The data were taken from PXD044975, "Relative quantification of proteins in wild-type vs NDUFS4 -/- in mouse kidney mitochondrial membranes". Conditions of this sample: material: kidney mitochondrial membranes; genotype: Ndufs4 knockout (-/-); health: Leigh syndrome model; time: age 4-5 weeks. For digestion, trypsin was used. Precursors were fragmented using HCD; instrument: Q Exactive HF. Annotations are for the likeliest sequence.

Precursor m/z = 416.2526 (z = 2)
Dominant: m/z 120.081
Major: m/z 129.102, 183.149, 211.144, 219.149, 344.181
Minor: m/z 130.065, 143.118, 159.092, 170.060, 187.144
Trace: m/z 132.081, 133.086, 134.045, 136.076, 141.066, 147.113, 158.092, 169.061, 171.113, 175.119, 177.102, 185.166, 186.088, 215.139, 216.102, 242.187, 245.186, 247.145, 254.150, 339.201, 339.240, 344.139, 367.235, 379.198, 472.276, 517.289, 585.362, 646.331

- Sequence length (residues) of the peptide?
  Number of residues: 7.

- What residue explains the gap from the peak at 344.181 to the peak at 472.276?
  Delta = 128.095; match: lysine (K) (residue mass 128.095).

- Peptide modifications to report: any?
  The answer is no.

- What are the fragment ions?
  134.045  y1
344.181  y3
472.276  y4
585.362  y5
247.145  b2
219.149  a2
183.149  int PI-CO
211.144  int PI
242.187  int IK
339.240  int IKP
120.081  imm(F)

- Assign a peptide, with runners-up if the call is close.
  {"FVIKPID": 0.85}